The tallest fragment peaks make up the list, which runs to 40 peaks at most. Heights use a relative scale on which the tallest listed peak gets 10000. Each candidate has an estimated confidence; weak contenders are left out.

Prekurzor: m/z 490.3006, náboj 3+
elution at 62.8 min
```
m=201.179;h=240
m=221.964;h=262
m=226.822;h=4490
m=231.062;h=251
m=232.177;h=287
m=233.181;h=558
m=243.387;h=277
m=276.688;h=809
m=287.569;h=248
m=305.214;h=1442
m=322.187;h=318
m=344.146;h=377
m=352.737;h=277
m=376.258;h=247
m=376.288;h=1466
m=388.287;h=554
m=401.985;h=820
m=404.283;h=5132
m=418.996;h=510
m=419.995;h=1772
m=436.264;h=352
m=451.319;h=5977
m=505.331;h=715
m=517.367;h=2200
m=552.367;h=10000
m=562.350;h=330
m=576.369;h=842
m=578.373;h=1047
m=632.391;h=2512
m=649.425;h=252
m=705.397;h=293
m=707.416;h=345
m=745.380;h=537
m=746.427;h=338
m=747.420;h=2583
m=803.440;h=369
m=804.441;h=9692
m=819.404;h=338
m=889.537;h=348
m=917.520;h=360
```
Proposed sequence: (tmtpro)-VLDDGITK(tmtpro)
Confidence: 99%
Chemical formula: C53[13C]14H115N11[15N]4O20; Mass error: +0.4 ppm; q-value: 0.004; Stretches of unproven order: none
Fragment annotation: 451.319 y1; 552.367 y2; 276.688 y2(2+); 404.283 b1; 517.367 b2; 632.391 b3; 747.420 b4; 804.441 b5; 917.520 b6; 352.737 y4-H2O(2+); 376.288 a1; 231.062 DD internal; 344.146 LDD internal; 305.214 intact tag

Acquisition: Protein cleavage by trypsin. MS/MS acquired on Orbitrap Fusion Lumos.